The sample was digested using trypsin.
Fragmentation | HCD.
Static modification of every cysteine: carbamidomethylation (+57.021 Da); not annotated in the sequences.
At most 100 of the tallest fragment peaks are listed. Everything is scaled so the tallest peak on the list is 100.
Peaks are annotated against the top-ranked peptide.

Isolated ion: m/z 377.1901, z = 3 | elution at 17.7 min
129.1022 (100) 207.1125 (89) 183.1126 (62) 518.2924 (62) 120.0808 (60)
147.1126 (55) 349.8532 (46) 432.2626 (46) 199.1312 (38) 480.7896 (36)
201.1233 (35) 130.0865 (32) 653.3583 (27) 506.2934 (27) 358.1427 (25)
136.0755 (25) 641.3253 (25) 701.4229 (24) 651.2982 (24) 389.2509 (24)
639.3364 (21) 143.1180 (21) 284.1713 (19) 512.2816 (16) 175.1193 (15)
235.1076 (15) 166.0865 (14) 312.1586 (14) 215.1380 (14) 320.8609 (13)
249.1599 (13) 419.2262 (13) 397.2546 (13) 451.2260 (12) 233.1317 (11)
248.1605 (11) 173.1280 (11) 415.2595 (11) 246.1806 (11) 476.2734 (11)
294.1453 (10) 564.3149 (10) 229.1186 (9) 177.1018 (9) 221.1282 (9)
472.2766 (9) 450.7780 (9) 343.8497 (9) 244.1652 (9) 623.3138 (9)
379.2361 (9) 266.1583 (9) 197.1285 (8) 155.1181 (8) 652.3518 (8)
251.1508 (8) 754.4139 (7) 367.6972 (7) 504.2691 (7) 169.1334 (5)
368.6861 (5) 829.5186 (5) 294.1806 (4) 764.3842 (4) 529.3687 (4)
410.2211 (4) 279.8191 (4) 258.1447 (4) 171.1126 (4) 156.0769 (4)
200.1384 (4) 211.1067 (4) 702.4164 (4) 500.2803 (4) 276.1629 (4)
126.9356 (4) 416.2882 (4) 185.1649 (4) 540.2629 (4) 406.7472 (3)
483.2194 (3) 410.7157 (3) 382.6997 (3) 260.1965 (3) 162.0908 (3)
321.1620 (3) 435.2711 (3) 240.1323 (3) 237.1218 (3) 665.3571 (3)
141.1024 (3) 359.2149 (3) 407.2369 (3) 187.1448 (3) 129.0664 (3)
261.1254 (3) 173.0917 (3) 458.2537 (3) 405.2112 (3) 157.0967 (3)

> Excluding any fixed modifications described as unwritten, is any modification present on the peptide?
Yes, this peptide carries oxidation on M3.

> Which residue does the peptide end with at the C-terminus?
Residue: lysine (K).

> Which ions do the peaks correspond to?
y1-H2O at 129.1022, y1-NH3 at 130.0865, y1 at 147.1126, y3(2+) at 199.1312, a2 at 201.1233, b2-H2O at 211.1067, b2 at 229.1186, y2-H2O at 266.1583, y2 at 284.1713, y5-H2O(2+) at 312.1586, y5(2+) at 321.1620, b3-H2O at 358.1427, y3 at 397.2546, y7-CH4SO(2+) at 419.2262, y7(2+) at 451.2260, b8-H2O(2+) at 483.2194, y4 at 512.2816, y5-H2O at 623.3138, y5 at 641.3253, y6 at 754.4139

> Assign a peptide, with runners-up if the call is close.
EVM[+15.9949]LEDLHK [99%]

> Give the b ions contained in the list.
b2.

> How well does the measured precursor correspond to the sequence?
m/z (calc) = 377.1901; error = 0.0 ppm.

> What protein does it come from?
EF-hand domain-containing protein (AWC38_SpisGene4014, A0A2B4SRV3), residues 408 to 416; the same sequence is also encoded elsewhere (other genes: 1).